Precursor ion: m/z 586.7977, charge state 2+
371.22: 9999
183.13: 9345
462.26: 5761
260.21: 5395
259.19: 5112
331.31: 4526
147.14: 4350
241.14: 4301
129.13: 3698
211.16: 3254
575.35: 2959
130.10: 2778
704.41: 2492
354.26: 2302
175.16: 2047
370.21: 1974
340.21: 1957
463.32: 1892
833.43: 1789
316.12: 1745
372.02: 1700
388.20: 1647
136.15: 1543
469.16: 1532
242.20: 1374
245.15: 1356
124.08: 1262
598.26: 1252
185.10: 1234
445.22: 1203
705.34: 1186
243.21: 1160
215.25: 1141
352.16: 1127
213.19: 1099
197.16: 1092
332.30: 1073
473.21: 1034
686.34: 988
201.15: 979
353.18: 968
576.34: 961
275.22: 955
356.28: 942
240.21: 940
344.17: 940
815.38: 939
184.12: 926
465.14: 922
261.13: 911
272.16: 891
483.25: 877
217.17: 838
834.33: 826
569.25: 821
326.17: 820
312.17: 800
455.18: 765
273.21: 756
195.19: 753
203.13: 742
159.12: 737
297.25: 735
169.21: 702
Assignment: [Ammonia-loss]-QVEEEIMALK
Est. probability: 99%
PTMs: ammonia loss on the N-terminus
Formula: C51H85N11O18S
Explained intensity: 45%
Bond coverage: 8 of 9
Residues the ladder does not order: Q1-V2
Explained peaks: 129.13 is y_1-H2O; 147.14 is y_1; 183.13 is a_2; 211.16 is b_2; 260.21 is y_2; 312.17 is a_3; 331.31 is y_3; 340.21 is b_3; 445.22 is y_4-NH3; 462.26 is y_4; 463.32 is y_4 M+1; 469.16 is b_4; 575.35 is y_5; 576.34 is y_5 M+1; 598.26 is b_5; 704.41 is y_6; 705.34 is y_6 M+1; 833.43 is y_7; 834.33 is y_7 M+1

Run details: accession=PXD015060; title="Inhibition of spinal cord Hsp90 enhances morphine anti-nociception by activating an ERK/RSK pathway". The sample is from Mus musculus. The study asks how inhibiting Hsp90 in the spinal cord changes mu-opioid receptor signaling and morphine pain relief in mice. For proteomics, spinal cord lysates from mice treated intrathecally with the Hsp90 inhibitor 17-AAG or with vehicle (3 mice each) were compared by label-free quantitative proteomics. Conditions of this sample: material: spinal cord lysate; extract: SDS-PAGE gel slice, in-gel trypsin digest. The data come from Orbitrap Fusion Lumos. Low-resolution MS/MS; allow 0.5 m/z on fragment masses.